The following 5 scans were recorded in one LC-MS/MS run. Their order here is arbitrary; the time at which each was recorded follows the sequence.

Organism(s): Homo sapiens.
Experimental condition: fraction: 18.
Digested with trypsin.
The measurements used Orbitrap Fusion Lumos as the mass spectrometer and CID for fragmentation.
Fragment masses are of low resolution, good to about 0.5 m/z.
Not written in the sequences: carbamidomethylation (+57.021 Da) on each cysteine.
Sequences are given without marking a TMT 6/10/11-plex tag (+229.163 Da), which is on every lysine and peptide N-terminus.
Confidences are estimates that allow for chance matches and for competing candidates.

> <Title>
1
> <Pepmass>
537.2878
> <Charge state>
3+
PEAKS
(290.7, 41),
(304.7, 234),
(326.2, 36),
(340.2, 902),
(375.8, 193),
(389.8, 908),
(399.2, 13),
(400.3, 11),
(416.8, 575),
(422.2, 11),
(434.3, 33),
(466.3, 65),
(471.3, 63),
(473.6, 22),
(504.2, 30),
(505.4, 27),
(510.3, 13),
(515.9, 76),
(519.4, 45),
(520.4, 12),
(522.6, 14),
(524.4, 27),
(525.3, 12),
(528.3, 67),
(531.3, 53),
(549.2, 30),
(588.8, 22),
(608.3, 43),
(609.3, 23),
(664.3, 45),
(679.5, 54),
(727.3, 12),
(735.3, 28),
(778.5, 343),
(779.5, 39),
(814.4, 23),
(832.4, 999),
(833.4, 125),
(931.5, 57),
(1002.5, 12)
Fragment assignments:
- y4, 434.3
- y5 +D, 549.2
- y6 +D, 664.3
- y7 +A, 735.3
- y8 +P, 832.4
- y8(2+), 416.8
- y9 +V, 931.5
- y9(2+), 466.3
- y10 +A, 1002.5
- b2 +LQ, 471.3
- b3 +H, 608.3
- b3(2+), 304.7
- b4 +A, 679.5
- b4(2+), 340.2
- b5 +V, 778.5
- b5(2+), 389.8
- b9(2+), 588.8
- y8-H2O, 814.4
- b5 M+1, 779.5
- y8 M+1, 833.4
Shortlist: {"LQHAVPADDGTTR": "99%"}
RT (min): 31.9

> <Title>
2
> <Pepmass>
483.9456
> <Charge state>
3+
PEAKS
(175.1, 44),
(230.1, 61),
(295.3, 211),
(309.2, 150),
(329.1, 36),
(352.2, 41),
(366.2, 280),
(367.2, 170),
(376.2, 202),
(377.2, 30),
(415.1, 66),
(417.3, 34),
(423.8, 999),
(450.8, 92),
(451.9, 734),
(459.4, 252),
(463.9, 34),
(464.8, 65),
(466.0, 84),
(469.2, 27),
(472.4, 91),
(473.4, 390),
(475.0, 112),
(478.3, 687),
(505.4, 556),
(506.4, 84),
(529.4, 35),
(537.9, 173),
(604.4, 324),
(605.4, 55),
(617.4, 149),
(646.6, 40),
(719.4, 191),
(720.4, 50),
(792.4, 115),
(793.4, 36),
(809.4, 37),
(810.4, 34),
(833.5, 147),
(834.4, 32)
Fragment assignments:
- y1 +K, 376.2
- y2 +E, 505.4
- y3 +V, 604.4
- y4 +D, 719.4
- y5 +N, 833.5
- y5(2+), 417.3
- b3 +HLH, 617.4
- b3(2+), 309.2
- b4(2+) +N, 366.2
- b5(2+) +D, 423.8
- b6(2+) +V, 473.4
- b7(2+) +E, 537.9
- precursor-H2O(3+), 478.3
- y1 M+1, 377.2
- y2 M+1, 506.4
- y3 M+1, 605.4
- y4 M+1, 720.4
- y5 M+1, 834.4
Shortlist: {"HLHNDVEK": "99%"}
RT (min): 21.9

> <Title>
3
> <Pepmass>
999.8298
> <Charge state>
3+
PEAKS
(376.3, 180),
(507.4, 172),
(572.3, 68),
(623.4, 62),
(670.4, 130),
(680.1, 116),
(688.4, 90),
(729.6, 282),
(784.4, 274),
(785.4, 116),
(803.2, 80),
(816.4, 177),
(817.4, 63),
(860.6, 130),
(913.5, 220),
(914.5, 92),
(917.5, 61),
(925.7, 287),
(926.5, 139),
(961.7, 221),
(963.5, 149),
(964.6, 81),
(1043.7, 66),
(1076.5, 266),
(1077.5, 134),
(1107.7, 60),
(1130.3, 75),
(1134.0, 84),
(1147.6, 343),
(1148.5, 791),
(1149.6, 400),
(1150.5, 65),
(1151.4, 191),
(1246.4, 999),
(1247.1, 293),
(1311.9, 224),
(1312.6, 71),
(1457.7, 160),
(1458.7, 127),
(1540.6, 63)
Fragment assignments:
- y1 +K, 376.3
- y2 +M, 507.4
- y3 +Y, 670.4
- y4 +N, 784.4
- y5 +E, 913.5
- y6 +Y, 1076.5
- y7 +A, 1147.6
- y10 +FDM, 1540.6
- y13(2+) +PLV, 925.7
- b5, 688.4
- b6 +Q, 816.4
- b7 +F, 963.5
- b9 +GQ, 1148.5
- b10(2+) +P, 623.4
- b11(2+) +L, 680.1
- b12 +V, 1457.7
- b12(2+), 729.6
- b13(2+) +F, 803.2
- b14(2+) +D, 860.6
- b16(2+) +MA, 961.7
- b18(2+) +YE, 1107.7
- b20(2+) +NY, 1246.4
- y20-NH3(2+), 1312.6
- b21(2+) or y20-H2O(2+), 1311.9
- y4 M+1, 785.4
- b6 M+1, 817.4
- y5 M+1, 914.5
- b7 M+1, 964.6
- y6 M+1, 1077.5
- b9 M+1, 1149.6
- b12 M+1, 1458.7
Shortlist: {"GAQAMQFGQPLVFDMAYENYMK": "99%"}
RT (min): 145.5

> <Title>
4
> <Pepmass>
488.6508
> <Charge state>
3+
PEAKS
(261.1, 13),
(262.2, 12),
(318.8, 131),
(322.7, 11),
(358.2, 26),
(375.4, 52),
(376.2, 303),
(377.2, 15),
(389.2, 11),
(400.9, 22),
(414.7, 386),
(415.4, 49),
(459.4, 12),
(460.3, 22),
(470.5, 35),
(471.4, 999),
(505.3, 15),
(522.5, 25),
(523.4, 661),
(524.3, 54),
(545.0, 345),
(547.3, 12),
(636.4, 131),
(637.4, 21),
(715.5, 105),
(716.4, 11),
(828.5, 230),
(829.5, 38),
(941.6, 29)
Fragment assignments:
- y1 +K, 376.2
- y2 +F, 523.4
- y3 +L, 636.4
- y3(2+), 318.8
- y4(2+) +I, 375.4
- b3 +AFV, 547.3
- b5 +PA, 715.5
- b6 +I, 828.5
- b6(2+), 414.7
- b7 +L, 941.6
- b7(2+), 471.4
- b8(2+) +F, 545.0
- y1 M+1, 377.2
- y2 M+1, 524.3
- y3 M+1, 637.4
- b5 M+1, 716.4
- b6 M+1, 829.5
Shortlist: {"AFVPAILFK": "99%"}
RT (min): 138.8

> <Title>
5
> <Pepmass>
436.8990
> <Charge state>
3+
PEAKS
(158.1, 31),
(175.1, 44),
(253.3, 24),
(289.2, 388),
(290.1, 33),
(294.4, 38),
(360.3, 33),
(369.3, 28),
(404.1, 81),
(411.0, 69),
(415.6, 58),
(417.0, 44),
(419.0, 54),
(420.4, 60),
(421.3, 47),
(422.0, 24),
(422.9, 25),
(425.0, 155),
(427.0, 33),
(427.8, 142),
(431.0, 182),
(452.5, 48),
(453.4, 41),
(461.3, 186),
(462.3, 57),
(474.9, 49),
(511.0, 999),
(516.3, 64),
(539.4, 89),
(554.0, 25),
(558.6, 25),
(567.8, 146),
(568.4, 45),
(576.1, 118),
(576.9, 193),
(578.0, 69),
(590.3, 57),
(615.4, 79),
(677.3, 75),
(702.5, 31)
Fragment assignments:
- y1 +R, 175.1
- y3 +GG, 289.2
- y4 +D, 404.1
- y5 +G, 461.3
- y6 +E, 590.3
- y7 +S, 677.3
- b5(2+), 425.0
- b7(2+) +GD, 511.0
- b8(2+) +G, 539.4
- b9(2+) +G, 567.8
- y1-NH3, 158.1
- b2-NH3, 516.3
- b3-NH3, 615.4
- b4-NH3, 702.5
- precursor-H2O(3+), 431.0
Shortlist: {"RFVSEGDGGR": "99%"}
RT (min): 22.7